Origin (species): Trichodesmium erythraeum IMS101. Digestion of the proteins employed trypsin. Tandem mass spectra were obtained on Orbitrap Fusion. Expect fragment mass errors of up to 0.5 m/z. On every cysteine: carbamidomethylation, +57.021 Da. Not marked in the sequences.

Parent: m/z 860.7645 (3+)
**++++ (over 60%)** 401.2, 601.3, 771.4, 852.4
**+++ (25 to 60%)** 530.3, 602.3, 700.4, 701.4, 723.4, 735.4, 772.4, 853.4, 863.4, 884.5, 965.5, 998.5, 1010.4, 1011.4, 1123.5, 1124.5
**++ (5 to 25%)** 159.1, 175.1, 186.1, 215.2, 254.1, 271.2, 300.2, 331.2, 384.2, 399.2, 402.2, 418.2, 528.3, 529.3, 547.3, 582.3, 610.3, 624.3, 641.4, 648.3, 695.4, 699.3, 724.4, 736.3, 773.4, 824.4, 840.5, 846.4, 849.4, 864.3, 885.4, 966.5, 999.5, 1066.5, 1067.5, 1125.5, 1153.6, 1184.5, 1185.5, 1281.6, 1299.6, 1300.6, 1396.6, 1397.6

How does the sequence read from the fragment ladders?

Precursor m/z 860.7645, charge 3+, neutral mass 2579.272 Da.

y series, read from the C-terminus, starting from water plus a proton (19.018):
y1 175.1: +156.1 = R
y3 401.2: +226.1 = a gap (could be E + P, or L/I + L/I, in either order)
y4 530.3: +129.1 = E
y5 601.3: +71.0 = A
y6 700.4: +99.1 = V
y7 771.4: +71.0 = A
y8 884.5: +113.1 = L/I
y9 998.5: +114.0 = N
y10 1184.5: +186.0 = W
y11 1299.6: +115.1 = D
From the last y ion to the intact peptide (MH+): 1280.7 = residues left unassigned

From the N-terminus, the b series, with one proton (1.007) as its origin:
b2 271.2: +270.2 = a gap (could be N + R, in either order)
b ion 610.3: +339.1 = residues left unassigned
b ion 723.4: +113.1 = L/I
b ion 852.4: +129.0 = E
b ion 965.5: +113.1 = L/I
b ion 1066.5: +101.0 = T
b ion 1153.6: +87.1 = S
b ion 1281.6: +128.0 = K/Q
b ion 1396.6: +115.0 = D

What the steps support is (270.2 Da)(339.1 Da)LELTS(K/Q)DWNLAVAE(226.1 Da)R; they leave the rest open. Any L could be I.

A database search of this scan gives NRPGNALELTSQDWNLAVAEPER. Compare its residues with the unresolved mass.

270.2 = NR (calculated 270.144)
339.1 = PGNA (calculated 339.154)
226.1 = PE (calculated 226.095)
Calculated mass 2579.273 Da; observed 2579.272 Da.

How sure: 99%
Fragment matches:
* 771.4 = y7
* 401.2 = y3
* 601.3 = y5
* 852.4 = b8
* 700.4 = y6
* 772.4 = y7 isotope
* 884.5 = y8
* 853.4 = b8 isotope
* 998.5 = y9
* 701.4 = y6 isotope
* 965.5 = b9
* 530.3 = y4
* 723.4 = b7
* 602.3 = y5 isotope
* 1066.5 = b10
* 885.4 = y8 isotope
* 175.1 = y1
* 610.3 = b6
* 999.5 = y9 isotope
* 159.1 = imm. W
* 1184.5 = y10
* 1299.6 = y11
* 402.2 = y3 isotope
* 966.5 = b9 isotope
* 384.2 = y3-NH3
* 1300.6 = y11 isotope
* 1067.5 = b10 isotope
* 1396.6 = b13
* 641.4 = b12++ or y11-H2O++
* 254.1 = b2-NH3
* 724.4 = b7 isotope
* 582.3 = a6
* 271.2 = b2
* 1185.5 = y10 isotope
* 699.3 = b13++
* 695.4 = a7
* 1153.6 = b11
* 824.4 = a8
* 1281.6 = b12